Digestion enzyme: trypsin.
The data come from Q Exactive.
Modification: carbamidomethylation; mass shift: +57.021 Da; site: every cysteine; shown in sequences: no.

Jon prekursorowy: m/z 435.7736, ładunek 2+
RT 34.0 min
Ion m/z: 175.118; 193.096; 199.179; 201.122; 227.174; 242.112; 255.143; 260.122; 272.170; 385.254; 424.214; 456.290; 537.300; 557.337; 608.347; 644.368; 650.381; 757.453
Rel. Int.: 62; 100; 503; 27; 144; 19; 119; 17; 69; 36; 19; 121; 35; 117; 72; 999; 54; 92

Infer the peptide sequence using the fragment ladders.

Precursor record: m/z 435.7736 | charge 2+ | neutral mass 869.533 Da.

y ions, from the C-terminus, starting at water plus a proton (19.018):
y1 175.118: +156.100 = R
y2 272.170: +97.052 = P
y3 385.254: +113.084 = L/I
y4 456.290: +71.036 = A
y5 557.337: +101.047 = T
y6 644.368: +87.031 = S
y7 757.453: +113.085 = L/I
Step from the final y ion to the whole peptide (MH+): 113.09 = L/I

The matched sequence, LLSTALPR, has a theoretical mass of 869.533 Da. The mass differences alone cannot distinguish L from I.

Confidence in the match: 99%
Peak identities: 644.368 = y6, 199.179 = a2, 227.174 = b2, 456.290 = y4, 255.143 = y2-NH3, 557.337 = y5, 757.453 = y7, 272.170 = y2, 175.118 = y1, 385.254 = y3, 201.122 = int. LS, 242.112 = int. STA-H2O, 260.122 = int. STA